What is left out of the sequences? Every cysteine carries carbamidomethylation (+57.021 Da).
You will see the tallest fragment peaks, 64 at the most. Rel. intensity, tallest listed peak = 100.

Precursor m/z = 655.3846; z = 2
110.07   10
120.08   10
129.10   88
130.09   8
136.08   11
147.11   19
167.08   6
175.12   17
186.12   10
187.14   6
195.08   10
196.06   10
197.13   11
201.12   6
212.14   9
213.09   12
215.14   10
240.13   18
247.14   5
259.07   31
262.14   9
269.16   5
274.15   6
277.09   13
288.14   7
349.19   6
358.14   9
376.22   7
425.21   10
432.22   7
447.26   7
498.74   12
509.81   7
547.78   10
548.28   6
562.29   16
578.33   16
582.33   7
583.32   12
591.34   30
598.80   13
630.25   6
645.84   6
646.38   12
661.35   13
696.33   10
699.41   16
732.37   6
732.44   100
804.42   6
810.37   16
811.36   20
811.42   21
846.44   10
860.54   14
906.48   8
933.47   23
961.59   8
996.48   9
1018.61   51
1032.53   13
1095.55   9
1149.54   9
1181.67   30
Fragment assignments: 175.12 = y1 | 732.44 = y6 | 860.54 = y7 | 961.59 = y8 | 1018.61 = y9 | 509.81 = y9^2 | 1181.67 = y10 | 591.34 = y10^2 | 349.19 = b3 | 578.33 = b5 | 582.33 = y10-H2O^2 | 274.15 = b2-H2O | 432.22 = b4-H2O | 646.38 = precursor-H2O^2 | 120.08 = imm F | 136.08 = imm Y
Possible identities: {"KYGTKPVITFR": 0.99}
Mods: none
Formula: C62H100N16O15
Calculated monoisotopic mass: 1308.7554 Da
Cleavages seen: 6 of 10
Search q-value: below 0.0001
Stretches of unproven order: P6-F10
Probably mixed in: EM[Oxidation]VSNAVDATQK, 2+, precursor 654.81. Ions: 147.11 = y1 | 277.09 = b2 | 376.22 = y3 | 447.26 = y4 | 562.29 = y5 | 661.35 = y6 | 846.44 = y8 | 933.47 = y9 | 1032.53 = y10

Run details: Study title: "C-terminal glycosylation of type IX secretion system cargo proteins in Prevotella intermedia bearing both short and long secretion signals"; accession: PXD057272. The origin of the sample is Prevotella intermedia ATCC 25611 = DSM 20706. Sample conditions: strain: ATCC 25611; medium: brain-heart infusion and tryptic soy broth with hemin, vitamin K and cysteine; time: 24 h growth. Digested with trypsin. Analysis was carried out on Orbitrap Fusion Lumos.